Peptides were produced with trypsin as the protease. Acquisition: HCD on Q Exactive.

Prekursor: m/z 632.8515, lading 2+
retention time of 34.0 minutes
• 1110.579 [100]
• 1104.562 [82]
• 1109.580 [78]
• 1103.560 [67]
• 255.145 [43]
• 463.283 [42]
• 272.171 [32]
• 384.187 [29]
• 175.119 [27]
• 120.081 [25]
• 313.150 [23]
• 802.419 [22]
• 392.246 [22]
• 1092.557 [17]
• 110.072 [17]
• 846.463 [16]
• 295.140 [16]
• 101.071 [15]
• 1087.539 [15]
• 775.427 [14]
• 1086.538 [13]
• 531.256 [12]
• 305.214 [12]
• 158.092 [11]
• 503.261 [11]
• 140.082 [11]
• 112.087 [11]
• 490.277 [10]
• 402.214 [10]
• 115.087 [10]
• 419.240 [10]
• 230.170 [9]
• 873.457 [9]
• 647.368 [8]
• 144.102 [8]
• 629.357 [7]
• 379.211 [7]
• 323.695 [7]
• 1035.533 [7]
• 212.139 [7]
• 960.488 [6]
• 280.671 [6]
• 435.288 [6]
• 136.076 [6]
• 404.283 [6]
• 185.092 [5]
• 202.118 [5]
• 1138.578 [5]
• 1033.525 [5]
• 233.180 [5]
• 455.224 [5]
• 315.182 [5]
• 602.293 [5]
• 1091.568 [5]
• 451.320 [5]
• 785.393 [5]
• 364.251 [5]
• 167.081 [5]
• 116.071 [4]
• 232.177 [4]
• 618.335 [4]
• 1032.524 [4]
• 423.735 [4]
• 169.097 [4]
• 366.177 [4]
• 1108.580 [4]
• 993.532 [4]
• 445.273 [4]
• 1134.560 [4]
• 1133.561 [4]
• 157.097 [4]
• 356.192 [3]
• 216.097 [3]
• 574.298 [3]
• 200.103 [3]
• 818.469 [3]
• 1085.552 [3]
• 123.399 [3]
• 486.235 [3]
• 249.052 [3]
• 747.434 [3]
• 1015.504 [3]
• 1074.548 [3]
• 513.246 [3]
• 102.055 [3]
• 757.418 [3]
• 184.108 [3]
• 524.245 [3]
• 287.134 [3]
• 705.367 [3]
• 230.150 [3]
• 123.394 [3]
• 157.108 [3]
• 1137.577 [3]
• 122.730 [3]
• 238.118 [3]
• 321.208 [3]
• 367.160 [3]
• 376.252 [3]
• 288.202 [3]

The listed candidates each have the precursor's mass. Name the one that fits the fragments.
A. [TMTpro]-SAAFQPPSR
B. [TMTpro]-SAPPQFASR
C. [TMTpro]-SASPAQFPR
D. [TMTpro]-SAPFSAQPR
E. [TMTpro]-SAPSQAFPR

E fits best.

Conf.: 0.99
Peak assignments: 101.071 = Q immonium; 112.087 = R-NH3 immonium; 120.081 = F immonium; 157.108 = y1-H2O; 158.092 = y1-NH3; 175.119 = y1; 255.145 = y2-NH3; 272.171 = y2; 287.134 = SQA internal; 295.140 = PSQ-H2O internal; 305.214 = tag ion; 313.150 = PSQ internal; 364.251 = a1; 384.187 = APSQ internal; 392.246 = b1; 402.214 = y3-NH3; 419.240 = y3; 435.288 = a2; 445.273 = b2-H2O; 463.283 = b2; 490.277 = y4; 531.256 = PSQAF internal; 618.335 = y5; 629.357 = b4-H2O; 647.368 = b4; 705.367 = y6; 747.434 = a5; 757.418 = b5-H2O; 775.427 = b5; 785.393 = y7-NH3; 802.419 = y7; 818.469 = a6; 846.463 = b6; 873.457 = y8; 993.532 = b7